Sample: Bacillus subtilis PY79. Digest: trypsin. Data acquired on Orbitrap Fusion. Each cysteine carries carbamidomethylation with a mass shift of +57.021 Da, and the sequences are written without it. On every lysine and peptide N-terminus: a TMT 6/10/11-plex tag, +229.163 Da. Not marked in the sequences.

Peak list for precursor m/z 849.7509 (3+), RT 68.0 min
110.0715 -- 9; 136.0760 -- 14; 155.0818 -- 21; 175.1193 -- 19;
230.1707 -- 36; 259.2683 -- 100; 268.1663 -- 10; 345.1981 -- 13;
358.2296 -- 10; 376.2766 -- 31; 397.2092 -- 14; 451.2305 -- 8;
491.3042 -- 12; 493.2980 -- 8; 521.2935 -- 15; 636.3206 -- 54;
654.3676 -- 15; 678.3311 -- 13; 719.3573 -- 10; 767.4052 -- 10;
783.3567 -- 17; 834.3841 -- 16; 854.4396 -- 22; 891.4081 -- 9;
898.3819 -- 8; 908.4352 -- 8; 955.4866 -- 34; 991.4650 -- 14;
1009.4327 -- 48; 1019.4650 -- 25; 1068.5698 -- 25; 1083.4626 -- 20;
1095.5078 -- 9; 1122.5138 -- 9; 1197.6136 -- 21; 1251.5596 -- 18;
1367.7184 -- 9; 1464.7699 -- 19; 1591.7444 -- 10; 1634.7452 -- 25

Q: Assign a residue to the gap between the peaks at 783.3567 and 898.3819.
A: The gap equals 115.0252 and corresponds to asparagine (N) with deamidation, which has a residue mass of 115.0269.

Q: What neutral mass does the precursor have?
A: Take the m/z, subtract 1.00728, multiply what remains by 3, and you get 2546.231 Da.

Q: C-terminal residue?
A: R (arginine).

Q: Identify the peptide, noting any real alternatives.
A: GAYDM(+15.99)N(+0.98)GQPGLELTSYQSLTR [almost certain, 98%]

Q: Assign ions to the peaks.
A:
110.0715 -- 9 unassigned; 136.0760 -- 14 imm. Y; 155.0818 -- 21 internal PG; 175.1193 -- 19 y1;
230.1707 -- 36 intact tag; 259.2683 -- 100 unassigned; 268.1663 -- 10 internal PGL; 345.1981 -- 13 unassigned;
358.2296 -- 10 b2; 376.2766 -- 31 unassigned; 397.2092 -- 14 internal PGLE; 451.2305 -- 8 unassigned;
491.3042 -- 12 unassigned; 493.2980 -- 8 a3; 521.2935 -- 15 b3; 636.3206 -- 54 b4;
654.3676 -- 15 unassigned; 678.3311 -- 13 unassigned; 719.3573 -- 10 b5-CH4SO; 767.4052 -- 10 y6;
783.3567 -- 17 b5; 834.3841 -- 16 b6-CH4SO; 854.4396 -- 22 y7; 891.4081 -- 9 b7-CH4SO;
898.3819 -- 8 b6; 908.4352 -- 8 unassigned; 955.4866 -- 34 y8; 991.4650 -- 14 unassigned;
1009.4327 -- 48 unassigned; 1019.4650 -- 25 b8-CH4SO; 1068.5698 -- 25 y9; 1083.4626 -- 20 b8;
1095.5078 -- 9 y19++; 1122.5138 -- 9 y20-NH3++; 1197.6136 -- 21 y10; 1251.5596 -- 18 unassigned;
1367.7184 -- 9 y12; 1464.7699 -- 19 y13; 1591.7444 -- 10 unassigned; 1634.7452 -- 25 unassigned

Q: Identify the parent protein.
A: tRNA N6-adenosine threonylcarbamoyltransferase (tsaD, O05518), residues 326 to 346.